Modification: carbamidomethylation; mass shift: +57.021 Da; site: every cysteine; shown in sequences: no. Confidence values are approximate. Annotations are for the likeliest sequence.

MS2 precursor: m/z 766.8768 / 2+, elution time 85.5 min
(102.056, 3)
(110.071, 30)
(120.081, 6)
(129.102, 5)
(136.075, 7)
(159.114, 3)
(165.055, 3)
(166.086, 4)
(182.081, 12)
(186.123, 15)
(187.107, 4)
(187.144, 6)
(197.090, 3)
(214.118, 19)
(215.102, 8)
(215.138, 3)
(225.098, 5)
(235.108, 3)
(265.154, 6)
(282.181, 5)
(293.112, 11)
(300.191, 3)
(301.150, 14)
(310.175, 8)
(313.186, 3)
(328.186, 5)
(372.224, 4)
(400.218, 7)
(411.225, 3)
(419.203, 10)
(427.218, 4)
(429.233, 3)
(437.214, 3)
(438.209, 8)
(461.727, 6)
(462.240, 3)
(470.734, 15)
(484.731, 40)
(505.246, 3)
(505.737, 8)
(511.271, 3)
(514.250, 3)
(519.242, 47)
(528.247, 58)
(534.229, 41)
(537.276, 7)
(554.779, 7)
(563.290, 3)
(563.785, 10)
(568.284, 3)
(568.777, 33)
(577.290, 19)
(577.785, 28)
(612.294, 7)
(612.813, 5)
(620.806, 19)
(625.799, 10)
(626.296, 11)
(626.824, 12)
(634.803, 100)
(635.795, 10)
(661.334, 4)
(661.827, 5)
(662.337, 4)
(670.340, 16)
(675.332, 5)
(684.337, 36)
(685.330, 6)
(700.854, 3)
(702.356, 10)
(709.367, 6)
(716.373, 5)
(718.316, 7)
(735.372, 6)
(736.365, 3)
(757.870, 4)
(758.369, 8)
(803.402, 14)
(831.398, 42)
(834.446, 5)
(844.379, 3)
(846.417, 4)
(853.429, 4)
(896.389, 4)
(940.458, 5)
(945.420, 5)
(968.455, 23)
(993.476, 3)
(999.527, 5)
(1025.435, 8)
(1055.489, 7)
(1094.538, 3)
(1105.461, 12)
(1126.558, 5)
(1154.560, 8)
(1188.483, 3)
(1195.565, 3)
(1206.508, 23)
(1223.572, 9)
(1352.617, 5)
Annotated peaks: 110.071 (imm H); 120.081 (imm F); 159.114 (internal-SV-CO); 166.086 (y1); 186.123 (internal-VN-CO); 187.107 (internal-SV); 214.118 (internal-VN); 225.098 (internal-HS); 235.108 (a2); 265.154 (y2); 301.150 (internal-SVN); 313.186 (internal-VNV); 400.218 (internal-SVNV); 419.203 (b3); 438.209 (internal-HSVN); 484.731 (b8²⁺); 519.242 (b9-H2O²⁺); 528.247 (b9²⁺); 534.229 (b4); 568.777 (b10-H2O²⁺); 577.785 (b10²⁺); 625.799 (b11-H2O²⁺); 626.296 (b11-NH3²⁺); 626.824 (y11-H2O²⁺); 634.803 (b11²⁺); 675.332 (b12-H2O²⁺); 684.337 (b12²⁺); 685.330 (y6-NH3); 700.854 (y12-NH3²⁺); 702.356 (y6); 709.367 (y12²⁺); 718.316 (b6); 757.870 (p-H2O²⁺); 758.369 (p-NH3²⁺); 803.402 (a7); 831.398 (b7); 940.458 (a8); 968.455 (b8); 999.527 (y9); 1055.489 (b9); 1126.558 (a10); 1154.560 (b10)
Potential peptides:
#1 DFRDPSIHSVNVF (confidence 0.99)
Share of listed intensity explained: 66%; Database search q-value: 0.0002; Protein match: WD repeat-containing protein 37 (WDR37, Q9Y2I8); Position in protein: 351-363; Taxon: Homo sapiens; Measured neutral mass: 1531.739 Da

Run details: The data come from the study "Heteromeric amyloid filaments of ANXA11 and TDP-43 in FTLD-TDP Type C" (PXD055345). The sample is from Homo sapiens. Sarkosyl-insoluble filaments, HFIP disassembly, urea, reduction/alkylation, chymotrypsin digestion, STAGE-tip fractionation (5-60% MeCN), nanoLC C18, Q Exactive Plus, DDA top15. Sample details: material: prefrontal cortex, sarkosyl-insoluble filament extract; clinical group: FTLD-TDP type C; extract: sarkosyl-insoluble, chymotrypsin digest; fraction: 4. Protease for the digest: chymotrypsin. The mass spectrometer used was Q Exactive Plus, with HCD as the fragmentation method.